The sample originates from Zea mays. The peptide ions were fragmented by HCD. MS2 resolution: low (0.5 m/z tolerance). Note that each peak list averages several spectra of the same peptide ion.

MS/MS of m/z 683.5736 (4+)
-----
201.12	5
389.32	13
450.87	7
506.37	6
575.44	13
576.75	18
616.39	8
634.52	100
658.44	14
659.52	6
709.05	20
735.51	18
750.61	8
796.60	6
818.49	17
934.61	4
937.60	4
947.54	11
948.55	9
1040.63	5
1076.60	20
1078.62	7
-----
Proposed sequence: REASTLHDELDM(ox)LQEENESVLEK
Probability correct: 0.90
Mods: oxidation on M12
Formula: C112H183N31O46S
Intensity explained: 67%
Cleavages seen: 8 of 22
Labelled peaks: 389.32 -> y3; 575.44 -> y5; 818.49 -> y7; 947.54 -> y8; 1076.60 -> y9; 658.44 -> b6; 576.75 -> b10^2+; 634.52 -> b11^2+; 948.55 -> y8 M+1